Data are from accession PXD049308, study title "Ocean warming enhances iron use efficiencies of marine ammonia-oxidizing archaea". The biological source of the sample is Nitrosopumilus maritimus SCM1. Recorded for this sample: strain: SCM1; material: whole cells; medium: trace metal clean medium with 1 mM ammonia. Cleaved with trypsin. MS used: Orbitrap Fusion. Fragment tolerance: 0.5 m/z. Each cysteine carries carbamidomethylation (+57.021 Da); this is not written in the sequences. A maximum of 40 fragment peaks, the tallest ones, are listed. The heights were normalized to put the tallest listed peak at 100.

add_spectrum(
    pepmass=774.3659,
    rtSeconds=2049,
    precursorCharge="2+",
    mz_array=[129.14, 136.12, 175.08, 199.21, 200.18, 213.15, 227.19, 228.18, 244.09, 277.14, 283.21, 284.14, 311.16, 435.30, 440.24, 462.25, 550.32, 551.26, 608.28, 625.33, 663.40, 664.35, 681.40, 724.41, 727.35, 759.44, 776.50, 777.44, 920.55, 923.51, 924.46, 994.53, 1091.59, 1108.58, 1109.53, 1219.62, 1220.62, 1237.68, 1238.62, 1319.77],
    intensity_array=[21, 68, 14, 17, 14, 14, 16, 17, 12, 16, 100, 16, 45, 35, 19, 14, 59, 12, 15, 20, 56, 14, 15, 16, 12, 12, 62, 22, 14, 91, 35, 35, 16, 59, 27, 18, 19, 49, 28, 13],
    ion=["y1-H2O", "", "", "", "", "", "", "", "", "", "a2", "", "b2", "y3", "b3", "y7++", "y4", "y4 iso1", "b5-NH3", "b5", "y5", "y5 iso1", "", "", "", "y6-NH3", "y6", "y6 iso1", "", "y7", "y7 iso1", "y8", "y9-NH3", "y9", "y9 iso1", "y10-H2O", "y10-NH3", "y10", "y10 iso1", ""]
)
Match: YFENAFLIDCQK (0.99)
Mods: only the fixed ones
Theoretical neutral mass: 1546.7126 Da
Cleavages seen: 8 of 11
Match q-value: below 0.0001
Protein: Guanylate cyclase domain-containing protein (Nmar_1062, A9A4I0)
Species: Nitrosopumilus maritimus
Order not fixed by the main ion series: Y1-F2, C10-K12